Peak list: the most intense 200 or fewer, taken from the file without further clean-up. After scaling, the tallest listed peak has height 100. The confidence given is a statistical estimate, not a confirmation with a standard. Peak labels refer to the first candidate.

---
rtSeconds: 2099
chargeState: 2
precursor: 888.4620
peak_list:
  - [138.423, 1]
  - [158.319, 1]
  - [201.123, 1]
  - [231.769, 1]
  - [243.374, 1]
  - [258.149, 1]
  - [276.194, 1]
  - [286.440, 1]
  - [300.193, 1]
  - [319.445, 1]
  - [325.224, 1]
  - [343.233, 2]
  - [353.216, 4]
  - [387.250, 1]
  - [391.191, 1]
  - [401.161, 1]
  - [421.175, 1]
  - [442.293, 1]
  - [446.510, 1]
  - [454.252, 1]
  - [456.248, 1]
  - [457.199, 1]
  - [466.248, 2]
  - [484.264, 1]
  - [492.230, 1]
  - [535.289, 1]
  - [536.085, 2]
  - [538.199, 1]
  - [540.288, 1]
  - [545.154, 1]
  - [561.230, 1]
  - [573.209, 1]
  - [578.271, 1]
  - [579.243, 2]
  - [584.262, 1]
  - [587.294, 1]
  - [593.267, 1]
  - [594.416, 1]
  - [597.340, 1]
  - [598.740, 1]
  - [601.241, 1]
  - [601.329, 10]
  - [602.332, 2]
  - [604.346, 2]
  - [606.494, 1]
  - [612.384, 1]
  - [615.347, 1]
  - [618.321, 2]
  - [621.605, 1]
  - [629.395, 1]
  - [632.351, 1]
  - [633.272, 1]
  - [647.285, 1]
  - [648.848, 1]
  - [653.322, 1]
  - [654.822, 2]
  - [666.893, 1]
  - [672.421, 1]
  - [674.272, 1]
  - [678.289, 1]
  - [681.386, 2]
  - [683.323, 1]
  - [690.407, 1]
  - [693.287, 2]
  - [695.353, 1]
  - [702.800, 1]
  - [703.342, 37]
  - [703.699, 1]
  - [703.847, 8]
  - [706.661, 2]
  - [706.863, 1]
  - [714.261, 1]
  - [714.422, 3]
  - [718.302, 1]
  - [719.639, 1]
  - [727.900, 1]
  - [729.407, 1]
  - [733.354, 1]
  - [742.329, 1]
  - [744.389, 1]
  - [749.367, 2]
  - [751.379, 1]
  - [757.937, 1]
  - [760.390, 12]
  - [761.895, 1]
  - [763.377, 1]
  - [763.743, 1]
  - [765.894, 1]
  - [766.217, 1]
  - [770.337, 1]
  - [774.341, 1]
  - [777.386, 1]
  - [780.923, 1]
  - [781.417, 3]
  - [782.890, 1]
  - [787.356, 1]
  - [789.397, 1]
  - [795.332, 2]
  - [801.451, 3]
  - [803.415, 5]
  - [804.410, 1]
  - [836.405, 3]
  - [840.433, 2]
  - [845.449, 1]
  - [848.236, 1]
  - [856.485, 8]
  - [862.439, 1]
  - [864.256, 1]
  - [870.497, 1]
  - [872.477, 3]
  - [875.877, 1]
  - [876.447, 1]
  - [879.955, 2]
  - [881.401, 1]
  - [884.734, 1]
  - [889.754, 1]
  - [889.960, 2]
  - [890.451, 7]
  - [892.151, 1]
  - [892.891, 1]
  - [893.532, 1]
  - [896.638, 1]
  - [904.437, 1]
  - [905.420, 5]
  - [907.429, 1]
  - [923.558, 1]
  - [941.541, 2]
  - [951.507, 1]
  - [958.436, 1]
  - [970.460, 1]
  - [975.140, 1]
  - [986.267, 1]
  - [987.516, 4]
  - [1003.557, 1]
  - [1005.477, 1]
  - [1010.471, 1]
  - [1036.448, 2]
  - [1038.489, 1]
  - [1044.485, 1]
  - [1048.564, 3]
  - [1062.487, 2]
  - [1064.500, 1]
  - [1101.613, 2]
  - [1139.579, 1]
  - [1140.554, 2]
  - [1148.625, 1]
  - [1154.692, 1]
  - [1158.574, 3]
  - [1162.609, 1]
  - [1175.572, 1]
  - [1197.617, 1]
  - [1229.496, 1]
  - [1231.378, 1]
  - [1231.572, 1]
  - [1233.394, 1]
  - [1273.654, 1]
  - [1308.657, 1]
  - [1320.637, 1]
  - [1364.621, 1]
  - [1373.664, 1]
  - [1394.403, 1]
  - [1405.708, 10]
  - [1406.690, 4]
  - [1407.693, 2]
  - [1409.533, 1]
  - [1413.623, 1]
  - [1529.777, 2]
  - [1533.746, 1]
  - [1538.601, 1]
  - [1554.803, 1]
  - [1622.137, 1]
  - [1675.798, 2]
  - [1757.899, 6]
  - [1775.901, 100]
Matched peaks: 1775.901 (parent); 703.342 (y12++); 601.329 (y5); 703.847 (y12++ M+1); 803.415 (y14++); 353.216 (b4-H2O); 987.516 (y9); 872.477 (y8); 801.451 (y7); 714.422 (y6); 879.955 (parent-NH3++); 654.822 (y11++); 602.332 (y5 M+1); 1062.487 (b10); 1044.485 (b10-H2O); 789.397 (b7); 615.347 (b6); 258.149 (b3); 597.340 (b6-H2O); 904.437 (b8); 751.379 (y13-NH3++); 391.191 (y3); 1175.572 (b11)
Sequence: VASLPFC(pam)DASLPLDTR [fairly high]
Elemental formula: C78H126N20O25S | Bond coverage: 11 of 15 | Measured neutral mass: 1774.909 Da | Order not fixed by the main ion series: V1-A2, P12-L13, D14-R16

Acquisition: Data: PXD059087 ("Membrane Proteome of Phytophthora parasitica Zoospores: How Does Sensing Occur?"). Sample source (organism): Phytophthora nicotianae. Experimental condition: material: zoospore flagella membrane fraction; time: zoospore stage; medium: V8 liquid medium, then 2% water agar for 7 days, zoospores released in water; extract: membrane-enriched (Mem-PER), SDS-PAGE gel band in-gel tryptic digest. The protease used was trypsin. Which instrument? timsTOF Pro.